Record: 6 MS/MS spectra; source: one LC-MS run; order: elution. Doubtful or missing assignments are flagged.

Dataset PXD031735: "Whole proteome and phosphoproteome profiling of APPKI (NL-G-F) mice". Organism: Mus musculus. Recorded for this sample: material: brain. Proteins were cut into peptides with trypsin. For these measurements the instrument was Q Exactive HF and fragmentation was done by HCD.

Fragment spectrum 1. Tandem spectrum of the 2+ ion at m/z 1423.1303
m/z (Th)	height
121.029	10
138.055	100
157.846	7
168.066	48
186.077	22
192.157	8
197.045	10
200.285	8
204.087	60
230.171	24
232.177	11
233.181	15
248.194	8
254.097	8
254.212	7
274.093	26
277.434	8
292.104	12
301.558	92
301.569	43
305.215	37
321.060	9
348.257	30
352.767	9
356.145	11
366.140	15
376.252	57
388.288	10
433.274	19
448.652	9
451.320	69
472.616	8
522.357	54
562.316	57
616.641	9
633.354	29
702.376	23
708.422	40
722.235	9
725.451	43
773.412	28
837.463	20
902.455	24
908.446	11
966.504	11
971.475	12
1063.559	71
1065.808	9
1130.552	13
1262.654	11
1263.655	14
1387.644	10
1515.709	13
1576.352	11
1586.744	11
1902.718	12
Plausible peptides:
#1 (tmtpro)-AGEAS(ph)AES(ph)TGAADGAAPEEGEAK(tmtpro) selected as M+1, probability 65%
#2 (tmtpro)-AGEAS(ph)AEST(ph)GAADGAAPEEGEAK(tmtpro) selected as M+1, probability 30%
Protein: Brain acid soluble protein 1 (Basp1, Q91XV3); Location: 124-146; Precursor neutral mass: 2844.246 Da (M+1 peak)
Identified fragments for the first candidate: tag ion 305.215; a1 348.257; internal PEE 356.145; b1 376.252; b2 433.274; y1 451.320; y2 522.357; b3 562.316; b4 633.354; b5-H3PO4 702.376; y4 708.422; b6-H3PO4 773.412; y5 837.463; b7-H3PO4 902.455; y6 966.504; y7 1063.559; y10 1262.654; y10 isotope 1263.655

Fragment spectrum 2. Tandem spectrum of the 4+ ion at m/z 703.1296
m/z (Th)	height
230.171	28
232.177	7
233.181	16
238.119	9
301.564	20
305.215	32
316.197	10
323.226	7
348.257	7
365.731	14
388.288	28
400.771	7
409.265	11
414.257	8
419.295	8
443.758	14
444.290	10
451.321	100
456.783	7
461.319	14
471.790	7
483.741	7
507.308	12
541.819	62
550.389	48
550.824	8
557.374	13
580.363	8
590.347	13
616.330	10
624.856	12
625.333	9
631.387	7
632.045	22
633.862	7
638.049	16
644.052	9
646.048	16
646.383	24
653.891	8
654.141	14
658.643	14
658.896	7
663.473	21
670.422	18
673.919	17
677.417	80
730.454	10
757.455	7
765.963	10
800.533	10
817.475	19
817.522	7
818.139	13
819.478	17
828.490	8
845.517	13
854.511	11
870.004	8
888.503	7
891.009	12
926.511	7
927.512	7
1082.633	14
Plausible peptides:
#1 (tmtpro)-RLPSSPAS(ph)PSPK(tmtpro)GT(ph)PEK(tmtpro) selected as M+1, probability 98%
Monoisotopic mass: 2807.4805 Da; Protein: Band 4.1-like protein 1 (Epb41l1, Q9Z2H5); Location: 537-553; Precursor neutral mass: 2808.489 Da (M+1 peak)
Identified fragments: tag ion 305.215; b5-H2O++ 414.257; y1 451.321; b1 461.319; b6++ 471.790; b7++ 507.308; b8-H3PO4++ 541.819; b2-NH3 557.374; y2 580.363; b9-H3PO4++ 590.347; b10-H3PO4++ 633.862; y7-H3PO4++ 673.919; y3 677.417; y9-H3PO4++ 765.963; y5-H3PO4 817.475; a5 817.522; b5-NH3 828.490; b5 845.517; b8-H3PO4 1082.633

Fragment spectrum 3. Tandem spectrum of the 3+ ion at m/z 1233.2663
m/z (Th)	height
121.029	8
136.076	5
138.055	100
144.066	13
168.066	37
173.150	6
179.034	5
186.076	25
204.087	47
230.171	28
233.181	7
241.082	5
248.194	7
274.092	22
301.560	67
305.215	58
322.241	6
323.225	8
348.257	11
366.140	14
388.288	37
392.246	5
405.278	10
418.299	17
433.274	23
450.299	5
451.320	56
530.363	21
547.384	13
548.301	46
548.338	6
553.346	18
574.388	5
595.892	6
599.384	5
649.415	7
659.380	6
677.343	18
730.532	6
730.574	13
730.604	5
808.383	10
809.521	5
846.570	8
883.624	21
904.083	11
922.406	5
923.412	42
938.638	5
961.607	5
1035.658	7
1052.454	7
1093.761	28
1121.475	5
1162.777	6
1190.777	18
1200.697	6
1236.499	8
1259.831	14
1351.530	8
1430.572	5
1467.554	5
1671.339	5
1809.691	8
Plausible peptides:
#1 (tmtpro)-QDEMDES(ph)DDDLDDK(tmtpro)PS(ph)PIK(tmtpro)K(tmtpro) selected as M+1, probability 99%
Monoisotopic mass: 3695.7673 Da; Protein: Arf-GAP with SH3 domain, ANK repeat and PH domain-containing protein 1 (Asap1, Q9QWY8); Location: 726-745; Precursor neutral mass: 3696.777 Da (M+1 peak)
Identified fragments: tag ion 305.215; a1 405.278; b1 433.274; y1 451.320; y4++ 547.384; b2 548.301; b3 677.343; b4 808.383; y7-H3PO4++ 846.570; y2 883.624; y8-H3PO4++ 904.083; b5 923.412; y9-H3PO4++ 961.607; b6 1052.454; y4 1093.761; b7-H3PO4 1121.475; y5-H3PO4 1162.777; b8-H3PO4 1236.499; y6-H3PO4 1259.831; b9-H3PO4 1351.530; b13-H3PO4 1809.691

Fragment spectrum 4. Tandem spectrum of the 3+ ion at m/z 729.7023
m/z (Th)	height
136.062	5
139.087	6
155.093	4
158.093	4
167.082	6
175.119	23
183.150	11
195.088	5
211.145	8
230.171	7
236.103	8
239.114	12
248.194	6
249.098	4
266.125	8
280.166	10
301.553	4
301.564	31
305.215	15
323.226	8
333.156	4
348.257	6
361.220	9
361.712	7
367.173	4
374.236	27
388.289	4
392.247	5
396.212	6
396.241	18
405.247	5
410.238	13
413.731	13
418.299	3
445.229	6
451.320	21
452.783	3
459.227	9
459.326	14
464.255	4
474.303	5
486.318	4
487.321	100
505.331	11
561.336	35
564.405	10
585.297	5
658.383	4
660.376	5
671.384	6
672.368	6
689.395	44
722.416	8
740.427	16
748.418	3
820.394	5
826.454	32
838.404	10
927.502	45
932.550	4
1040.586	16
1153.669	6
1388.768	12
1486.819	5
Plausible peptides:
#1 (tmtpro)-SLPS(ph)S(ph)PLLTHQSISVR selected as M+1, probability 90%
#2 (tmtpro)-S(ph)LPSS(ph)PLLTHQSISVR selected as M+1, probability 5%
Monoisotopic mass: 2185.0870 Da; Protein: Tetratricopeptide repeat, ankyrin repeat and coiled-coil containing 2 (Tanc2, A0A140LJD2); Location: 61-76; Precursor neutral mass: 2186.085 Da (M+1 peak)
Identified fragments for the first candidate: y1-NH3 158.093; y1 175.119; internal LP-CO 183.150; internal LP 211.145; internal TH 239.114; internal HQ 266.125; tag ion 305.215; y3 361.220; internal THQ 367.173; b1 392.247; y7++ 413.731; y8++ 464.255; y4 474.303; b2-H2O 487.321; b2 505.331; y5 561.336; y12-H3PO4++ 660.376; y6-H2O 671.384; y6-NH3 672.368; y6 689.395; y7 826.454; b5-H3PO4 838.404; y8 927.502; y9 1040.586; y10 1153.669

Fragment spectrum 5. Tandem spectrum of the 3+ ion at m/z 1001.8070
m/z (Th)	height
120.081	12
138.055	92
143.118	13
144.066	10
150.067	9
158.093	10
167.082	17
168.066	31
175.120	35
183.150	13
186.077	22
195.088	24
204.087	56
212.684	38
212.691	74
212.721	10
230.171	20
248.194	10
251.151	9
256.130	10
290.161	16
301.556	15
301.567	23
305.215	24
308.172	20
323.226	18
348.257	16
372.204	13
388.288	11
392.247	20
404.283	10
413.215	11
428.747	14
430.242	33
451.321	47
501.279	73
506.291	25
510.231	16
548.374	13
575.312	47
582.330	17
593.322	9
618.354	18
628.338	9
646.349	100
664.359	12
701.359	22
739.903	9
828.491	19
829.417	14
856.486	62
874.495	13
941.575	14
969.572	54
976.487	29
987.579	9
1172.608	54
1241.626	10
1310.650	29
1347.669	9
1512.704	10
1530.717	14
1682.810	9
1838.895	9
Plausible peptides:
#1 (tmtpro)-SNS(ph)APLIHGLSDSS(ph)PVFQAEAPSAR selected as M+1, probability 90%
#2 (tmtpro)-SNS(ph)APLIHGLSDS(ph)SPVFQAEAPSAR selected as M+1, probability 5%
Monoisotopic mass: 3001.3908 Da; Protein: P2R1A-PPP2R2A-interacting phosphatase regulator 1 (Pabir1, Q9DB52); Location: 32-56; Precursor neutral mass: 3002.399 Da (M+1 peak)
Identified fragments for the first candidate: immonium F 120.081; y1-NH3 158.093; y1 175.120; internal HG 195.088; internal IH 251.151; internal APS 256.130; tag ion 305.215; internal IHG 308.172; b1 392.247; y4-NH3 413.215; y4 430.242; y5 501.279; b2 506.291; b3-H3PO4 575.312; b9-H3PO4++ 582.330; b4-H3PO4 646.349; y7 701.359; b12-H3PO4++ 739.903; y8 829.417; b6-H3PO4 856.486; b7-H3PO4 969.572; y9 976.487; y11 1172.608; y12-H3PO4 1241.626; y15-H3PO4 1530.717

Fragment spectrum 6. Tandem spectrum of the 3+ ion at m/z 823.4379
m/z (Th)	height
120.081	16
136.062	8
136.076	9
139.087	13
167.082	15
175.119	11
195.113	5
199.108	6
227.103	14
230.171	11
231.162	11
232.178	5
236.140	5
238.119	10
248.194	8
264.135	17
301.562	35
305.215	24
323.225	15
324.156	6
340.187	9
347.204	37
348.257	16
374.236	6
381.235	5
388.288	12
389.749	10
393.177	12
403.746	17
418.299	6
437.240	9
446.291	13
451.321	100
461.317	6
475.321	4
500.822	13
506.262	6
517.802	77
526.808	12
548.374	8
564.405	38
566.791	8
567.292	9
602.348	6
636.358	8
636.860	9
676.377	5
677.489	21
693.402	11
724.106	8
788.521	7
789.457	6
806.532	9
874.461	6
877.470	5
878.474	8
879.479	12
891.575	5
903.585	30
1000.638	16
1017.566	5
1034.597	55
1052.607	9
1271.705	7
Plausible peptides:
#1 (tmtpro)-RYS(ph)LIDPAS(ph)PPELLK(tmtpro) selected as M+1, probability 99%
Monoisotopic mass: 2466.2822 Da; Precursor neutral mass: 2467.292 Da (M+1 peak)
Identified fragments: immonium Y 136.076; internal PP 195.113; internal PE-CO 199.108; internal PE 227.103; b1++ 231.162; tag ion 305.215; internal PPE 324.156; internal PEL 340.187; b3-H3PO4++ 347.204; b4-H3PO4++ 403.746; internal PPEL 437.240; y1 451.321; b1 461.317; y6++ 500.822; b6-H3PO4++ 517.802; y2 564.405; b6++ 566.791; b6++ isotope 567.292; y3 677.489; b3-H3PO4 693.402; y4-H2O 788.521; y4 806.532; y5 903.585; y6 1000.638; b6-H3PO4 1034.597